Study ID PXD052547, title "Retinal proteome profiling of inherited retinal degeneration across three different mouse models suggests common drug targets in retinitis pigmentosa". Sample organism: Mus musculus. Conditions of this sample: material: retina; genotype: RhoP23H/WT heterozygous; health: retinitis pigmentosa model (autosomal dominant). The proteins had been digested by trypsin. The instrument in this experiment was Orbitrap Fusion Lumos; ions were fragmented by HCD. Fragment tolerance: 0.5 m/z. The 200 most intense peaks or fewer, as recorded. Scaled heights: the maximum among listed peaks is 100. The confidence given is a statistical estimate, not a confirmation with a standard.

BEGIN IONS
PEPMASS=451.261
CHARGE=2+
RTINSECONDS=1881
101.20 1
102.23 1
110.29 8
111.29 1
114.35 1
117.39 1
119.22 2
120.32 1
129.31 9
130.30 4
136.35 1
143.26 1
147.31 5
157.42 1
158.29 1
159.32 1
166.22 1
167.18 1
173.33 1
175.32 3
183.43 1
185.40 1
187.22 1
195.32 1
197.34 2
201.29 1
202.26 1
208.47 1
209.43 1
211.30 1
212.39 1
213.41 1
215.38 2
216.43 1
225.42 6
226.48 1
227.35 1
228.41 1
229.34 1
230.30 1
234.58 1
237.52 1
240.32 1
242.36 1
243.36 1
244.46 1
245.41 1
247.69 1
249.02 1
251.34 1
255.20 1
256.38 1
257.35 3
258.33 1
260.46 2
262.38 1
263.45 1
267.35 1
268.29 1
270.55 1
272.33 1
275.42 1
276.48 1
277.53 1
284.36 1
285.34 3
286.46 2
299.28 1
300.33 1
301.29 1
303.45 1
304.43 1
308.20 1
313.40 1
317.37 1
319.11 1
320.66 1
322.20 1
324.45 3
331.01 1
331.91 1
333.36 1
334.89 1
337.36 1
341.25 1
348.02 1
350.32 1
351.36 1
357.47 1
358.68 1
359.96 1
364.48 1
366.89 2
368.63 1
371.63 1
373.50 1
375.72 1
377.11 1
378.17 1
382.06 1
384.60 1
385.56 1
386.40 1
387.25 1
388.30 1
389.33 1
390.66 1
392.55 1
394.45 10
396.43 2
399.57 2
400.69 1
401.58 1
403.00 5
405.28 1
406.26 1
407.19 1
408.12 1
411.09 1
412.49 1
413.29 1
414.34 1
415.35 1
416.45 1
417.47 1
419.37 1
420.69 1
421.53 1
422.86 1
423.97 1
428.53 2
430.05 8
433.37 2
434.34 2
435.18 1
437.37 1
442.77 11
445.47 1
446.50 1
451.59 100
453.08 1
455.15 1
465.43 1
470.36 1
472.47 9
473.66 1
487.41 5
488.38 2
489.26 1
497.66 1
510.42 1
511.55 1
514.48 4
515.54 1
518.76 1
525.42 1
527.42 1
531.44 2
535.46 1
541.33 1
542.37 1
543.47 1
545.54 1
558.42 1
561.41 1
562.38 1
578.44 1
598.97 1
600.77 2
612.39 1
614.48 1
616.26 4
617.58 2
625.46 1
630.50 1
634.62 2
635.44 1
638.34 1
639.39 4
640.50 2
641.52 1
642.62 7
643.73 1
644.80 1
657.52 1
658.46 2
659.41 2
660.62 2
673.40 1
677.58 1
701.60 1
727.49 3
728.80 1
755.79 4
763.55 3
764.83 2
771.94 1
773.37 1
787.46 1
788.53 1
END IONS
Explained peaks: 129.31 (y1-H2O), 147.31 (y1), 215.38 (a3), 225.42 (b3-H2O), 243.36 (b3), 260.46 (y2), 472.47 (b5), 473.66 (b5 M+1), 531.44 (y5), 642.62 (b7), 643.73 (b7 M+1), 755.79 (b8)
Sequences that fit:
1) QGGQTVALK [speculative, 35%]
2) other [fair, 65%]